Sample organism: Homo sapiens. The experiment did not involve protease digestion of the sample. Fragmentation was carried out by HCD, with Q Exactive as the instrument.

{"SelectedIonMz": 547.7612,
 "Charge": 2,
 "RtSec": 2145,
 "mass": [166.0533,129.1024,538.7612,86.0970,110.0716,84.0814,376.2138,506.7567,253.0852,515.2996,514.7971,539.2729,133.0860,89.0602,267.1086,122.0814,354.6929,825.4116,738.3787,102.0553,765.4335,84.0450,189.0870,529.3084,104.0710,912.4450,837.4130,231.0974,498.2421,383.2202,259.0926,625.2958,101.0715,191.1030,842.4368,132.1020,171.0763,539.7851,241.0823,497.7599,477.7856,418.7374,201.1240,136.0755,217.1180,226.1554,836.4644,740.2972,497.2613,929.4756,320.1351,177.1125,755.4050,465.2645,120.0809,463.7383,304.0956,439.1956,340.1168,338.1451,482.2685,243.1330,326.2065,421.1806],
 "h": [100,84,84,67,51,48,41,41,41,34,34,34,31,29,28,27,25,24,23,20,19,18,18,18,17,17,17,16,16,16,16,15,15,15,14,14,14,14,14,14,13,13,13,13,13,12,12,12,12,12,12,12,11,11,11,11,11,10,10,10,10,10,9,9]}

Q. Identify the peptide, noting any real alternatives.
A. QELRDISSM(+15.99) (confidence 0.99)

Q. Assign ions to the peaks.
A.
- 166.0533: y1+
- 253.0852: y2+
- 340.1168: y3+
- 837.4130: y7+
- 755.4050: b6+
- 842.4368: b7+
- 929.4756: b8+
- 189.0870: y2-CH4SO+
- 241.0823: b2-NH3+
- 625.2958: b5-NH3+
- 738.3787: b6-NH3+
- 825.4116: b7-NH3+
- 912.4450: b8-NH3+
- 101.0715: a1+
- 538.7612: precursor-H2O++
- 84.0450: imm(E-H2O)
- 86.0970: imm(L/I)
- 102.0553: imm(E)

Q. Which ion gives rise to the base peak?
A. m/z 166.0533 is due to y1+, that is, the last residue (M), charge 1+.

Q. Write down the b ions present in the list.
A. b6, b7 and b8.

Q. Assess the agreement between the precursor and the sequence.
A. Error +0.4 ppm vs. calculated m/z 547.7610.